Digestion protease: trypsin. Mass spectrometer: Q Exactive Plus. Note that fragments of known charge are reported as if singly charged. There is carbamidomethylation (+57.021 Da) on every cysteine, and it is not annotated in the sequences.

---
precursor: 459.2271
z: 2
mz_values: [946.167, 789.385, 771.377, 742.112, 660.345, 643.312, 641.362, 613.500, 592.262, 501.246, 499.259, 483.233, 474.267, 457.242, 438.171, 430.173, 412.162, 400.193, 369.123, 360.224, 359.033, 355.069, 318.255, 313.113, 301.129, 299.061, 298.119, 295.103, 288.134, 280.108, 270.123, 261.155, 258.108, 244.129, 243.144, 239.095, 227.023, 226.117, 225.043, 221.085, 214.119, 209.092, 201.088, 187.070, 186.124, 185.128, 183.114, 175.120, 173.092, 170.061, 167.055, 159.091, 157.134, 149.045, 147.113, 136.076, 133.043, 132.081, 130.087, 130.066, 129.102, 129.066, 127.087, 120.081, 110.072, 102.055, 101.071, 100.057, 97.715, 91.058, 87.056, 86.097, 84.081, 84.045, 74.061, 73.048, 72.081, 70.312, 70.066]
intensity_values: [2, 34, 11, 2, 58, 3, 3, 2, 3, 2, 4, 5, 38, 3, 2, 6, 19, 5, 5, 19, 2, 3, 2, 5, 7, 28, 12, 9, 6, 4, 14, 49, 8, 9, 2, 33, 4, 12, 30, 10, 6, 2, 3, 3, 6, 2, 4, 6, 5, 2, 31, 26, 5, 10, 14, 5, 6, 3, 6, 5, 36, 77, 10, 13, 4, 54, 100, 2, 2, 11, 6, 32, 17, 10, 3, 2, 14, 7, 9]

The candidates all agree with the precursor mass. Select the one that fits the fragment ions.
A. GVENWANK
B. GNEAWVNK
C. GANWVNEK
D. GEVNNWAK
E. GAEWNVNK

GAEWNVNK (E). Ion matches (b and y): 2 for A, 3 for B, 3 for C, 2 for D and 8 for E.

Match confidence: secure
Assigned peaks:
m/z 147.113: y1
m/z 261.155: y2
m/z 360.224: y3
m/z 474.267: y4
m/z 660.345: y5
m/z 789.385: y6
m/z 129.066: b2
m/z 258.108: b3
m/z 129.102: y1-H2O
m/z 130.087: y1-NH3
m/z 243.144: y2-H2O
m/z 244.129: y2-NH3
m/z 457.242: y4-NH3
m/z 771.377: y6-H2O
m/z 101.071: a2
m/z 173.092: AE-CO internal
m/z 186.124: NV-CO internal
m/z 201.088: AE internal
m/z 214.119: NV internal
m/z 301.129: WN internal
m/z 412.162: EWN-H2O internal
m/z 430.173: EWN internal
m/z 72.081: Imm-V
m/z 84.045: Imm-E-H2O
m/z 84.081: Imm-K-NH3
m/z 87.056: Imm-N
m/z 102.055: Imm-E
m/z 159.091: Imm-W